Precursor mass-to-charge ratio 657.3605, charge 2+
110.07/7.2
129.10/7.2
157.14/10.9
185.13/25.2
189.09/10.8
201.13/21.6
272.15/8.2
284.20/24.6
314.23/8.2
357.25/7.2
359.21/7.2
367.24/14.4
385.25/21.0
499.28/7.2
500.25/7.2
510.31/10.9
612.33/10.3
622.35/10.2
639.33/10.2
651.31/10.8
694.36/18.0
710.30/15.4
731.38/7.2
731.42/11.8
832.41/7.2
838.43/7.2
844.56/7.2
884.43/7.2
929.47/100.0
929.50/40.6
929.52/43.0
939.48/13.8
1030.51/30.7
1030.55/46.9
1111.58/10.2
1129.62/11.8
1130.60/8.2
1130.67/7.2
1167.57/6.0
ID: ALVTPTGPTSEIK [90%]
Monoisotopic mass: 1312.7238 Da
Mass error: -13.2 ppm
Cleavages seen: 4 of 12
Source protein: PDZ/DHR/GLGF domain protein (X801_00419, A0A1S8XAB9)
Organism: Opisthorchis viverrini
Order taken from the database: A1-L2, P5-T6, G7-K13
Identified fragments: 129.10 = y1-H2O | 185.13 = b2 | 284.20 = b3 | 357.25 = a4 | 385.25 = b4 | 622.35 = b7-H2O | 731.38 = y7 | 929.50 = y9 | 1030.55 = y10 | 1111.58 = y11-H2O | 1129.62 = y11

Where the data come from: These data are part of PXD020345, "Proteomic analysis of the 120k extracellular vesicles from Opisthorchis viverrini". Source organism: Opisthorchis viverrini. Recorded for this sample: material: 120k extracellular vesicles from adult worm excretory/secretory products; medium: RPMI 1640 with 1% glucose; extract: surface peptides (trypsin shaving). Enzyme used for proteolysis: trypsin. MS used: TripleTOF 6600.